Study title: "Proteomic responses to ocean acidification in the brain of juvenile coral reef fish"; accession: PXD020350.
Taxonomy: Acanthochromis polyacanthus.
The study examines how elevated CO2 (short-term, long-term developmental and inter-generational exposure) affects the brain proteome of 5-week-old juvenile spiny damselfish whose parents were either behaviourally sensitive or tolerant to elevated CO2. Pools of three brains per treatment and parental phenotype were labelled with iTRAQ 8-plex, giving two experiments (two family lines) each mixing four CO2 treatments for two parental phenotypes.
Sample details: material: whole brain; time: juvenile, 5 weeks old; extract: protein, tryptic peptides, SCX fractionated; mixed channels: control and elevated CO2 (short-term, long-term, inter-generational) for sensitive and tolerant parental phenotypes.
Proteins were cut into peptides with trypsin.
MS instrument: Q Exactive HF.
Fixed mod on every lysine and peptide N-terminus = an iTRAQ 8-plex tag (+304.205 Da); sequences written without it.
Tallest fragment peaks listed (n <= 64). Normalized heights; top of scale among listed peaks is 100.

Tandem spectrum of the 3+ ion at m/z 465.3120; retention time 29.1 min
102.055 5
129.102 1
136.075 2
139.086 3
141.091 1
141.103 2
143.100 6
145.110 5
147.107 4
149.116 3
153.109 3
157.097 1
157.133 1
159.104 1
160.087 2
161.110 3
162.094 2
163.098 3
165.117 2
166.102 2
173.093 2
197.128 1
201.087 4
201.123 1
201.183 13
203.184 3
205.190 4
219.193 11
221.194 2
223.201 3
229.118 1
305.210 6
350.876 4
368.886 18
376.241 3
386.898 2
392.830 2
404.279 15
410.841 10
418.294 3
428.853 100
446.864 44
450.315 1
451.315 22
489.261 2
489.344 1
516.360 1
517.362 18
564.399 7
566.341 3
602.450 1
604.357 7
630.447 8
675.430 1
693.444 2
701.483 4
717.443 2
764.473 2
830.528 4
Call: VLLAELK (confidence 99%)
Modifications: only the fixed ones
Error: -1.7 ppm
Backbone bonds with an ion: 6 of 6
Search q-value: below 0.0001
Measured neutral mass: 1392.914 Da
Fragment annotation: 102.055 [Imm-E] | 305.210 [cleaved tag] | 404.279 [b1] | 451.315 [y1] | 517.362 [b2] | 564.399 [y2] | 602.450 [a3] | 630.447 [b3] | 675.430 [y3-H2O] | 693.444 [y3] | 701.483 [b4] | 764.473 [y4] | 830.528 [b5]